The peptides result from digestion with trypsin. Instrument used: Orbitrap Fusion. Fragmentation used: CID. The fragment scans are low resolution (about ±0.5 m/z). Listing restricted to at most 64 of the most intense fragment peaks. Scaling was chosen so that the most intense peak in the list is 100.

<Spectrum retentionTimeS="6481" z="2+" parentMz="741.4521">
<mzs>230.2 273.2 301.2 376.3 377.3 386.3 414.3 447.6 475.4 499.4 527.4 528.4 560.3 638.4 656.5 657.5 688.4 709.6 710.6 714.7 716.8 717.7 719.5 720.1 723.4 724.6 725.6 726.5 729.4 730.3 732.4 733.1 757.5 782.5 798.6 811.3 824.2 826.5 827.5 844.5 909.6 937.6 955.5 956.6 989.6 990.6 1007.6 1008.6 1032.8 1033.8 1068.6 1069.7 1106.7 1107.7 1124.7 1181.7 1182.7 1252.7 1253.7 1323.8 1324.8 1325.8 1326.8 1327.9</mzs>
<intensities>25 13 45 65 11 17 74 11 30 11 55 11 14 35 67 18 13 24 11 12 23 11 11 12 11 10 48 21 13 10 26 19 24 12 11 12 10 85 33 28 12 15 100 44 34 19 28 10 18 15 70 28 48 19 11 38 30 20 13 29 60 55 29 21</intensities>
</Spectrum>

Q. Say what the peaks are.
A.
376.3,y1
475.4,y2
638.4,y3
725.6,y4
826.5,y5
955.5,y6
1068.6,y7
1181.7,y8
301.2,b1
414.3,b2
527.4,b3
656.5,b4
757.5,b5
844.5,b6
1007.6,b7
1106.7,b8
989.6,b7-H2O
273.2,a1
386.3,a2
499.4,a3
732.4,precursor-H2O++
377.3,y1 isotope
528.4,b3 isotope
657.5,b4 isotope
726.5,y4 isotope
827.5,y5 isotope
956.6,y6 isotope
990.6,b7-H2O isotope
1008.6,b7 isotope
1069.7,y7 isotope
1107.7,b8 isotope
1182.7,y8 isotope

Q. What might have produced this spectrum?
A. [+229.1629]-ALIETSYVK[+229.1629]
Chance of being right: 0.99
Lower-ranked matches: none found

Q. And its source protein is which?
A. Melanoma-associated antigen 2 (MAGEA2, P43356), residues 277 to 285 (not unique: other genes encoding it, 1).

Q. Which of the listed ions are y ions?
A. y1, y2, y3, y4, y5, y6, y7 and y8.

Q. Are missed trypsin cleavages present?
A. Missed sites: 0.